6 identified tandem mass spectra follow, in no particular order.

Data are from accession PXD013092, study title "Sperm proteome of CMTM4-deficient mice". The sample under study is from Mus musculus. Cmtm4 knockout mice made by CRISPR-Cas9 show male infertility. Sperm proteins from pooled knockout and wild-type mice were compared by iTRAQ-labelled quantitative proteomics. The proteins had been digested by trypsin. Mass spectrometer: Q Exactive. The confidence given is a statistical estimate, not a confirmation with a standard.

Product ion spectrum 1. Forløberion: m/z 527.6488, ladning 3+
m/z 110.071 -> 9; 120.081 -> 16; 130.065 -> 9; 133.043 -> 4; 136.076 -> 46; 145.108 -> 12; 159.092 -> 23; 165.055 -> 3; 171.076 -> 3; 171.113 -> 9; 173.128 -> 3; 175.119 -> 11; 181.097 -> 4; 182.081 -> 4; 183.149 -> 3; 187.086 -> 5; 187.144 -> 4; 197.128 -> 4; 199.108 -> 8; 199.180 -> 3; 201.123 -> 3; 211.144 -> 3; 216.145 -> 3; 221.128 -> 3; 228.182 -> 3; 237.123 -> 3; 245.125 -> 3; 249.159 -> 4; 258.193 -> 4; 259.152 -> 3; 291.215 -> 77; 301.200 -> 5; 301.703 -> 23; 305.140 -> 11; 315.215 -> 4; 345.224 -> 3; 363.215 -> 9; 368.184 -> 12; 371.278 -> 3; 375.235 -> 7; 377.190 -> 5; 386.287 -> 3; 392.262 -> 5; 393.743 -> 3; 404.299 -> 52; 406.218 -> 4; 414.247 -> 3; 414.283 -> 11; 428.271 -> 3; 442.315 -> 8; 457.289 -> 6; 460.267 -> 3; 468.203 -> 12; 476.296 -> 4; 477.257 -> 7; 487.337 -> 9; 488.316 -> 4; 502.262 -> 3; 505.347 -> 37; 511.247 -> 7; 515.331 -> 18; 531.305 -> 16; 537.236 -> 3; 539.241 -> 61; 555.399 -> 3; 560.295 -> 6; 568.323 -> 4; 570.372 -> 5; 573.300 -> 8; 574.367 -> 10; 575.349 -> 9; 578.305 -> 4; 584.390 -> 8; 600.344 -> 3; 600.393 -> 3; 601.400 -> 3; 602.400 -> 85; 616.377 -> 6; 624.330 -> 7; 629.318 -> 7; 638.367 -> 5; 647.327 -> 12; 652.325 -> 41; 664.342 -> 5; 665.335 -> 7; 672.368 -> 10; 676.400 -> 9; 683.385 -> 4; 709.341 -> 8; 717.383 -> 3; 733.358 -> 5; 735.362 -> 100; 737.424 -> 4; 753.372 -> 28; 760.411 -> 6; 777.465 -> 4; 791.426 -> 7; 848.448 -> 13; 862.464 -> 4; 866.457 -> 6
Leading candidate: [iTRAQ4plex]-C[Carbamidomethyl]YAITLLPTIK[iTRAQ4plex]
Est. probability: 99%
Calculated monoisotopic mass: 1579.9251 Da
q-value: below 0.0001
Observed mass: 1579.925 Da
Order not fixed by the main ion series: none
Matched peaks: b5-H2O (735.36), y4 (602.40), y1 (291.22), b3 (539.24), y2 (404.30), Y immonium (136.08), b4 (652.33), y3 (505.35), b5 (753.37), y4^2+ (301.70), b6-H2O (848.45), b2 (468.20), whole tag (145.11), b1 (305.14), int(PT-CO) (171.11), y3-H2O (487.34), int(PT) (199.11), y4-H2O (584.39), a4 (624.33), a3 (511.25), b6 (866.46), y3-NH3 (488.32), int(PT-H2O) (181.10), C(cam) immonium (133.04), int(LP-CO) (183.15), y2-H2O (386.29), int(LP) (211.14)

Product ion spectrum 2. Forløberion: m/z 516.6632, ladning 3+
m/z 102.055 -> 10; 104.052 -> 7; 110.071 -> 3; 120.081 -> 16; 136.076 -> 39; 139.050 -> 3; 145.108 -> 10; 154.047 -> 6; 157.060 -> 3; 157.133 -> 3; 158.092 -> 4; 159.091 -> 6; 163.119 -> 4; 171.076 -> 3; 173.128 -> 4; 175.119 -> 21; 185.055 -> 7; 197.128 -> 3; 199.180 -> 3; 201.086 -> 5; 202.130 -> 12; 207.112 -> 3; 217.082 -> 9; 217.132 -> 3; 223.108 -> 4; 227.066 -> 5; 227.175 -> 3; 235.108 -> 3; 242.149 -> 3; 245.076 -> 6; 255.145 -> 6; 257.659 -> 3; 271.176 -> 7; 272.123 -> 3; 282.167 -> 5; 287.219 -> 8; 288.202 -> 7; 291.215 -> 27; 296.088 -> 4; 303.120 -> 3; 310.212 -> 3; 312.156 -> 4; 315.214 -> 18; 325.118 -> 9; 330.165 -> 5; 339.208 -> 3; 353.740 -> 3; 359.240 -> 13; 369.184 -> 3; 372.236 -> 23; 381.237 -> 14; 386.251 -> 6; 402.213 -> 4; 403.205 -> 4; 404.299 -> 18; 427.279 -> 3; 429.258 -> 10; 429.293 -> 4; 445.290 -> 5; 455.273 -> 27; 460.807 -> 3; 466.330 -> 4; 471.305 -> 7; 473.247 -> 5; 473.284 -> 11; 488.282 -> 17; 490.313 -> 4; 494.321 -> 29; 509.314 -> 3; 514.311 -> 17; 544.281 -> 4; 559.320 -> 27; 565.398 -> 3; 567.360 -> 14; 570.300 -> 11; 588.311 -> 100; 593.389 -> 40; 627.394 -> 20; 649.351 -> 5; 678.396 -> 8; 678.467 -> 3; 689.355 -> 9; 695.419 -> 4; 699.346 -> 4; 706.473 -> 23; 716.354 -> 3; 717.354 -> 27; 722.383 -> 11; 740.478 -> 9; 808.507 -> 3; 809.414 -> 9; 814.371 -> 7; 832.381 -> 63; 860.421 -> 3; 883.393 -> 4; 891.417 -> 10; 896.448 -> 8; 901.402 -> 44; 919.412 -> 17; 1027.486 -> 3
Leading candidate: [iTRAQ4plex]-QIQLLLQYLK[iTRAQ4plex]
Est. probability: 99%
Calculated monoisotopic mass: 1546.9690 Da
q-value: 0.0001
Observed mass: 1546.968 Da
Order not fixed by the main ion series: Q1-I2
Matched peaks: Y immonium (136.08), y1 (291.22), b4 (627.39), y2 (404.30), b3 (514.31), y3 (567.36), whole tag (145.11), b5 (740.48), y4-NH3 (678.40), b2 (386.25), y4 (695.42), y5 (808.51)

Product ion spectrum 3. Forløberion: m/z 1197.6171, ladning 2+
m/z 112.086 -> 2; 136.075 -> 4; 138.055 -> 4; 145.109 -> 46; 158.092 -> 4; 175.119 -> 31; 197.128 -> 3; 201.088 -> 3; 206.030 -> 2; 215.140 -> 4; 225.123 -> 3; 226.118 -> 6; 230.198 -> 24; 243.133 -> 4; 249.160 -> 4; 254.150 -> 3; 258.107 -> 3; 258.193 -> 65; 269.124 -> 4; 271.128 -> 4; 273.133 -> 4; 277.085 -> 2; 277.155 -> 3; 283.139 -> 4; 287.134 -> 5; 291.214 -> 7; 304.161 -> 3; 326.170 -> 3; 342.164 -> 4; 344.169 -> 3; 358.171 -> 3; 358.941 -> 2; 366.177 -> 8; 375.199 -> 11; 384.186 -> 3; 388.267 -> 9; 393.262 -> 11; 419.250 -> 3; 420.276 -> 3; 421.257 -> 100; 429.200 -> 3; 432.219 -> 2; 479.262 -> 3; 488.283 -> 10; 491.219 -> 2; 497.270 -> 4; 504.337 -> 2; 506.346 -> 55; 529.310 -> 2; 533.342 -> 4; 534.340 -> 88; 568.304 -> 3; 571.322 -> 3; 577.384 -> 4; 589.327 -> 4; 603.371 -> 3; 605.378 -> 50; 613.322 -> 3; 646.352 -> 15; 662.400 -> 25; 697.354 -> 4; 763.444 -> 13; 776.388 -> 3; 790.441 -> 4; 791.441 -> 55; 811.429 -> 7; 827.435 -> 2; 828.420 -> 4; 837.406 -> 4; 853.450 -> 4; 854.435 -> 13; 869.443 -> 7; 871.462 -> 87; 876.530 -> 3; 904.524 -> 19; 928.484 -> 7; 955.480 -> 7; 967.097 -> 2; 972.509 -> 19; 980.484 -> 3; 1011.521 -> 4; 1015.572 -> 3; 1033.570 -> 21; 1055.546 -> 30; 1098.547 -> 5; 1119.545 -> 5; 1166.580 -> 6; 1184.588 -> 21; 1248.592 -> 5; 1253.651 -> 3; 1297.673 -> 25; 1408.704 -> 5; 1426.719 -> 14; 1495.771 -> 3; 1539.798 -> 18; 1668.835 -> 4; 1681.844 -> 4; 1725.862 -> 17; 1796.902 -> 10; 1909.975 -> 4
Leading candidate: [iTRAQ4plex]-LYLAGELELEM[Oxidation]TPQGTLAER
Est. probability: 99%
Calculated monoisotopic mass: 2393.2270 Da
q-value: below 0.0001
Observed mass: 2393.220 Da
Order not fixed by the main ion series: P13-Q14
Matched peaks: b2 (421.26), b3 (534.34), y8 (871.46), b1 (258.19), a3 (506.35), b6 (791.44), b4 (605.38), whole tag (145.11), y1 (175.12), y10-CH4SO (1055.55), b5 (662.40), y12-CH4SO (1297.67), a1 (230.20), y11-CH4SO (1184.59), b8 (1033.57), b7 (904.52), y9 (972.51), y14-CH4SO (1539.80), y16-CH4SO (1725.86), y6 (646.35), y13-CH4SO (1426.72), y8-NH3 (854.44), a6 (763.44), y3 (375.20), a2 (393.26), y4 (488.28), y17-CH4SO (1796.90), y9-NH3 (955.48), int(PQ) (226.12), y10 (1119.55), y2-NH3 (287.13), y11 (1248.59), int(EL) (243.13), Y immonium (136.08), y18-CH4SO (1909.98), y8-H2O (853.45), y1-NH3 (158.09), a4 (577.38), int(YL-CO) (249.16), int(PQGTL) (497.27), y5 (589.33), y15-CH4SO (1668.84), int(PQG) (283.14), int(TL) (215.14), int(TPQG) (384.19), y2 (304.16), int(AE) (201.09), int(AGE) (258.11), int(GELE) (429.20), int(TL-H2O) (197.13), int(EL-H2O) (225.12), a7 (876.53), y3-NH3 (358.17), y5-H2O (571.32), int(YL) (277.16), int(LEM[Oxidation]T) (491.22), R-NH3 immonium (112.09), int(EM[Oxidation]) (277.09)

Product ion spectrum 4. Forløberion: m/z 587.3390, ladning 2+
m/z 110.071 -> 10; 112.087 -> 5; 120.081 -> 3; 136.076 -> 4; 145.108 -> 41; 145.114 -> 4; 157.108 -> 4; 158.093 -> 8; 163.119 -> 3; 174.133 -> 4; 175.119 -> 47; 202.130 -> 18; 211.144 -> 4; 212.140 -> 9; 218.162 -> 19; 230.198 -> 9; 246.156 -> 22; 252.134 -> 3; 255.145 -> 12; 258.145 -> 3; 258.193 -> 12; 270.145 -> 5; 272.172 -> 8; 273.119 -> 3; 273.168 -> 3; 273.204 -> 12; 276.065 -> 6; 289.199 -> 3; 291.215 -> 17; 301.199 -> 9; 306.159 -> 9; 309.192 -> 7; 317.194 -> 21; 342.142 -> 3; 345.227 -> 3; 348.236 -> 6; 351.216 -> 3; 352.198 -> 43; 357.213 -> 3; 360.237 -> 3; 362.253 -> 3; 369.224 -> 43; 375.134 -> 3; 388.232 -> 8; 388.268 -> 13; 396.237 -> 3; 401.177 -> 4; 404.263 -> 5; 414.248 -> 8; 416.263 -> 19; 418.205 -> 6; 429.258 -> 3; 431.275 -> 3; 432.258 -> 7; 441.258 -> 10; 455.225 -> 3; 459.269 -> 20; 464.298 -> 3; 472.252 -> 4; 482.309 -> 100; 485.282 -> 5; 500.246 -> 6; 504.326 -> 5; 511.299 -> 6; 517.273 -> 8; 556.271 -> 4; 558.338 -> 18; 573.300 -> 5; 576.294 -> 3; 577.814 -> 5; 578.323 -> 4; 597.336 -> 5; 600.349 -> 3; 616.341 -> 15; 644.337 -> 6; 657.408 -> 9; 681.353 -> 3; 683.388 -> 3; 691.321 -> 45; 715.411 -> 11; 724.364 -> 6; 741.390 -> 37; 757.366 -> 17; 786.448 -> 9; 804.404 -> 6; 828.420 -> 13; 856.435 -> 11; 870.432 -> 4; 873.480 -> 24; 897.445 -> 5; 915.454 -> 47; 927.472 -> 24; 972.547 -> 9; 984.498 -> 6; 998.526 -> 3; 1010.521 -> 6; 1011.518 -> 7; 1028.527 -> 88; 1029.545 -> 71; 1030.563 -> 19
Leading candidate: [iTRAQ4plex]-GVSAVVVGADR
Est. probability: 99%
Calculated monoisotopic mass: 1172.6635 Da
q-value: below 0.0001
Observed mass: 1172.663 Da
Order not fixed by the main ion series: G8-D10
Matched peaks: y1 (175.12), whole tag (145.11), y9 (873.48), b4 (459.27), b5 (558.34), b1 (202.13), y6 (616.34), a2 (273.20), y7 (715.41), b4-H2O (441.26), y8 (786.45), b2 (301.20), b6 (657.41), y10 (972.55), y5 (517.27), y1-NH3 (158.09), b3 (388.23), y4 (418.21), y5-NH3 (500.25), R-NH3 immonium (112.09), y4-NH3 (401.18), y1-H2O (157.11), y2-NH3 (273.12), int(VSAV) (357.21), int(VSA) (258.15), a3 (360.24), a4 (431.28)

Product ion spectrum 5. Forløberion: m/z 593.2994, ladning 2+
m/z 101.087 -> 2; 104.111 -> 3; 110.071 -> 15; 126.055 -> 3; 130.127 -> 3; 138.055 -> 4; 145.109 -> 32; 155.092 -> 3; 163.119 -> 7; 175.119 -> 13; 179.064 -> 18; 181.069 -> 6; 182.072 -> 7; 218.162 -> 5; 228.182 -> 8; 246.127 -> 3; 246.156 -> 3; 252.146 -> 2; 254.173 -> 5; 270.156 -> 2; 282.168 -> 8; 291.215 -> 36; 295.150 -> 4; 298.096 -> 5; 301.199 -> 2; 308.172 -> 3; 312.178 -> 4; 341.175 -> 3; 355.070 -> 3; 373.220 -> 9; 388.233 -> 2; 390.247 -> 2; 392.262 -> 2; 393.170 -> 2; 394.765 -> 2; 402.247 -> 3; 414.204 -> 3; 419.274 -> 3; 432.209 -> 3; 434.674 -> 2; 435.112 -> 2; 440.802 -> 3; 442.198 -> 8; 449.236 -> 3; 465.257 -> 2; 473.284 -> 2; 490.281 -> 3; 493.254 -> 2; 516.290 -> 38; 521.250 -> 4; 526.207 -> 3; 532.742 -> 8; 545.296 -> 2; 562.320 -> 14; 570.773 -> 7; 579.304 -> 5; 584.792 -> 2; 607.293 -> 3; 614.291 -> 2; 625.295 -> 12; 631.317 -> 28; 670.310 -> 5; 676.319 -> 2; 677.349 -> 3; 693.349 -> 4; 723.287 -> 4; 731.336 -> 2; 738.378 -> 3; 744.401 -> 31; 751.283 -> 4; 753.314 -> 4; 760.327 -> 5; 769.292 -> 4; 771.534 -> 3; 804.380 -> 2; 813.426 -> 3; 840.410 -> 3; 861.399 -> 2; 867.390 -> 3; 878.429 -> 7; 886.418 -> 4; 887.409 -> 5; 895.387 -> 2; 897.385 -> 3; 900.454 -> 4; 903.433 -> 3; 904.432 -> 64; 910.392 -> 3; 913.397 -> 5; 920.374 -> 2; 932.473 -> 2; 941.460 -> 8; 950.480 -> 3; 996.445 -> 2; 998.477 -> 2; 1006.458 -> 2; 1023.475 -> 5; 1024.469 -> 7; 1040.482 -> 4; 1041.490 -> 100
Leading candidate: [iTRAQ4plex]-YGQNC[Carbamidomethyl]QK[iTRAQ4plex]
Est. probability: 90%
Calculated monoisotopic mass: 1184.5852 Da
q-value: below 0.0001
Observed mass: 1184.584 Da
Order not fixed by the main ion series: G2-Q3
Matched peaks: y1 (291.22), whole tag (145.11), y6 (878.43), y3 (579.30), y4 (693.35), y2-NH3 (402.25), b4 (607.29), b1 (308.17), y2 (419.27), a6 (867.39), y5-NH3 (804.38), a3 (465.26), b3 (493.25), y4-NH3 (676.32), p-NH3^2+ (584.79), y6-NH3 (861.40), b6 (895.39)

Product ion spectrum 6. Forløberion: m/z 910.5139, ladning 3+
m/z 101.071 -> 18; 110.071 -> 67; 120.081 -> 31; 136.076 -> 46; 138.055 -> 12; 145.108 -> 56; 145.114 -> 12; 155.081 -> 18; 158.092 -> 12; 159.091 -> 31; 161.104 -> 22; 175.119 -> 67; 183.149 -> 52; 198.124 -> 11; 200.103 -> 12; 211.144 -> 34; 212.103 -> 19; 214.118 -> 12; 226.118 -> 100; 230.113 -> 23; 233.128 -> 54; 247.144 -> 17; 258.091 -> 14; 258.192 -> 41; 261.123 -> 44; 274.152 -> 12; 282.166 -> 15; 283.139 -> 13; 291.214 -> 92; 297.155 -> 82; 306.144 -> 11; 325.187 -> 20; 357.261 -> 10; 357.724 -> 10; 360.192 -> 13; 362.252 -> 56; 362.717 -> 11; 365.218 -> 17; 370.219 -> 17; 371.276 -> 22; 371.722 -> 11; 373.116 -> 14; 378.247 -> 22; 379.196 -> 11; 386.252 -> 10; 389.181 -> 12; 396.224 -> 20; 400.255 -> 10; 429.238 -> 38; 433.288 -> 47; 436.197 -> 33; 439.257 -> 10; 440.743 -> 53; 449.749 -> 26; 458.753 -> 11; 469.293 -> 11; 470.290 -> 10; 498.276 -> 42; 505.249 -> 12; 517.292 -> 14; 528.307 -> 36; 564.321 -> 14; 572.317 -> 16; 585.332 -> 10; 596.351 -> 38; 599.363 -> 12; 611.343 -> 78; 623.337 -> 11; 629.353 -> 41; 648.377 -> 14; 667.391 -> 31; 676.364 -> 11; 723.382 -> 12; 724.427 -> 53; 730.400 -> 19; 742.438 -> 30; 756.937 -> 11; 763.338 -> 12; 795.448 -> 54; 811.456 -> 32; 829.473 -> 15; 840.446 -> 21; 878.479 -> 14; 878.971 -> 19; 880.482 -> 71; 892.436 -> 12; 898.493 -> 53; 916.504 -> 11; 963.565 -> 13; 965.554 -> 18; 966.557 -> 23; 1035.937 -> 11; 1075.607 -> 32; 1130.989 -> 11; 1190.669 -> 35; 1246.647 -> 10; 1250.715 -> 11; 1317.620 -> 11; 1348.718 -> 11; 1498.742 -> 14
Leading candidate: [iTRAQ4plex]-HFVTISSPLATQIPQAVGAAYAAK[iTRAQ4plex]
Est. probability: 99%
Calculated monoisotopic mass: 2728.5156 Da
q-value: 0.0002
Observed mass: 2728.520 Da
Order not fixed by the main ion series: P8-I13, P14-Q15, A16-V17, G18-A19
Matched peaks: y1 (291.21), int(PQA) (297.16), b4-H2O (611.34), H immonium (110.07), y2 (362.25), whole tag (145.11), y7 (795.45), b7-H2O (898.49), b5-H2O (724.43), y3 (433.29), Y immonium (136.08), b8-H2O^2+ (498.28), b4 (629.35), y4 (596.35), b2 (429.24), b3 (528.31), y11 (1190.67), b6-H2O (811.46), y5 (667.39), F immonium (120.08), b5 (742.44), b7-H2O^2+ (449.75), int(PQAV) (396.22), Q immonium (101.07), y9 (965.55), b6 (829.47), b1 (282.17), int(GAA) (200.10), int(AAY) (306.14), b5-H2O^2+ (362.72), b7 (916.50), b5^2+ (371.72), b7^2+ (458.75), y8-NH3^2+ (439.26)